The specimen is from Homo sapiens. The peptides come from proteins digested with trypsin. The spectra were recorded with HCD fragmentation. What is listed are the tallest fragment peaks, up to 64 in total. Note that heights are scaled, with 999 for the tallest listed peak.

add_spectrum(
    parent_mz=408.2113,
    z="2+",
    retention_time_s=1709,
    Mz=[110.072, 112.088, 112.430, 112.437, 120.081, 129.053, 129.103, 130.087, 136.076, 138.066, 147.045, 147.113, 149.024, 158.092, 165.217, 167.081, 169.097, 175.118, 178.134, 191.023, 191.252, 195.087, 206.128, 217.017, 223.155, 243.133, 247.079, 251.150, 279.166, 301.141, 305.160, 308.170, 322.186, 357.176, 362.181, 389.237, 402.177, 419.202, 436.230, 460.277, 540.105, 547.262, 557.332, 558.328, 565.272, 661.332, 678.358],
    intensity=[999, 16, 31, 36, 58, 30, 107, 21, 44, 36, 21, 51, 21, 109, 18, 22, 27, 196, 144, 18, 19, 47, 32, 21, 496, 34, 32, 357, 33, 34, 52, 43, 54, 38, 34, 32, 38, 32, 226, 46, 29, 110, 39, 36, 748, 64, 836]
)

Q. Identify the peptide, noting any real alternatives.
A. HLENFR
Chance of being right: 99%

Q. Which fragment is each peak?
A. 110.07 is imm. H, 678.36 is y5, 565.27 is y4, 223.16 is a2, 251.15 is b2, 436.23 is y3, 175.12 is y1, 547.26 is y4-H2O, 158.09 is y1-NH3, 661.33 is y5-NH3, 120.08 is imm. F, 322.19 is y2, 305.16 is y2-NH3, 357.18 is int(LEN), 243.13 is int(LE), 362.18 is b3-H2O, 419.20 is y3-NH3, 112.09 is imm. R-NH3

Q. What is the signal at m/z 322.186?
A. The m/z 322.186 peak is y2, meaning the last 2 residues (FR), charge 1+.